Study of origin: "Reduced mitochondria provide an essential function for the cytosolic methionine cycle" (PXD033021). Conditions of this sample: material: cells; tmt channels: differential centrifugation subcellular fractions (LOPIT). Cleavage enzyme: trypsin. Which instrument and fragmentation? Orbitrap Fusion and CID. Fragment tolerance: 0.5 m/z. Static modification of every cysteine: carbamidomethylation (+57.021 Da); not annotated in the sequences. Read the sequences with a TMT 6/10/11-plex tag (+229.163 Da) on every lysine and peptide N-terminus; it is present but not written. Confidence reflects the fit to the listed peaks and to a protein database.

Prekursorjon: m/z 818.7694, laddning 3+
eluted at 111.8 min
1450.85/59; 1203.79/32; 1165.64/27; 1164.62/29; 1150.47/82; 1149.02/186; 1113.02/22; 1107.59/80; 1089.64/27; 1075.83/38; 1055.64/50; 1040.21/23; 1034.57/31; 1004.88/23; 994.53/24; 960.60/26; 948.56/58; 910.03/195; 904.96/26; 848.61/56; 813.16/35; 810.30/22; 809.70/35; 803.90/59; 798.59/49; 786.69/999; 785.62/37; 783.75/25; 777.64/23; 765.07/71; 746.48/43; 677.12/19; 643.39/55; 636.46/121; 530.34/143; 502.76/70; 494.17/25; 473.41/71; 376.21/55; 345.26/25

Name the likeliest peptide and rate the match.
DTLSSTEAMVADRPDFIK (prob. 99%)

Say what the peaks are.
* 910.03 = b15^2
* 636.46 = y3
* 803.90 = b13^2
* 1450.85 = b12
* 948.56 = y15^2
* 848.61 = y5
* 1055.64 = y17^2
* 746.48 = y11^2
* 1034.57 = b8
* 904.96 = y14^2
* 345.26 = b1
* 1040.21 = b17^2